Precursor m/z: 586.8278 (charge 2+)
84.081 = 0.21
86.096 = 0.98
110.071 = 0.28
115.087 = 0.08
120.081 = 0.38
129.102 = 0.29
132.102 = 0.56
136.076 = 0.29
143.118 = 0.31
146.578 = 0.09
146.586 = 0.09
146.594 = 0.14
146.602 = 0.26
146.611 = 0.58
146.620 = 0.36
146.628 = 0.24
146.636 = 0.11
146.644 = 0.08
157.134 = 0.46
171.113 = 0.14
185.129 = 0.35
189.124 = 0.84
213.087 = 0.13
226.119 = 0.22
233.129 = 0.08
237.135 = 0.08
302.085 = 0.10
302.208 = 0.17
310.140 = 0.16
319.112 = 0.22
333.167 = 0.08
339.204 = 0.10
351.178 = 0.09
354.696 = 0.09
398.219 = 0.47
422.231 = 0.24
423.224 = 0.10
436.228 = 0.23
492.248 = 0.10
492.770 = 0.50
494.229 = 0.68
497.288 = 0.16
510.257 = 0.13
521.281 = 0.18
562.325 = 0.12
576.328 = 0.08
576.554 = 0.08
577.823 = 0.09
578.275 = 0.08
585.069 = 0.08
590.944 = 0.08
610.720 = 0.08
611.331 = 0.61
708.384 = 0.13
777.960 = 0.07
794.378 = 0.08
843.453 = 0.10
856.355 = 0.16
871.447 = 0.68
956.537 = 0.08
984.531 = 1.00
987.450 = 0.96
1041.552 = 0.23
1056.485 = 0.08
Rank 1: FLHVNPYIGL
Match confidence: 0.99
Chemical formula: C58H85N13O13
Share of listed intensity explained: 52%
Cleavages seen: 7 of 9
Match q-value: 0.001
Organism: Homo sapiens
Order not fixed by the main ion series: F1-H3
Identified fragments:
imm L/I: 86.096
imm H: 110.071
imm F: 120.081
y1: 132.102
imm Y: 136.076
y2-H2O: 171.113
y2: 189.124
int. HV: 237.135
y3: 302.208
int. HVN: 351.178
b6(2+): 354.696
b3: 398.219
b7(2+): 436.228
b8(2+): 492.770
b4: 497.288
b9(2+): 521.281
y5: 562.325
p-H2O(2+): 577.823
b5: 611.331
b6: 708.384
a7: 843.453
b7: 871.447
a8: 956.537
b8: 984.531
b9: 1041.552

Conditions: The biological material was derived from Homo sapiens. Sample preparation did not include digestion with a protease. The peptide ions were fragmented by HCD; the mass spectrometer was Orbitrap Fusion.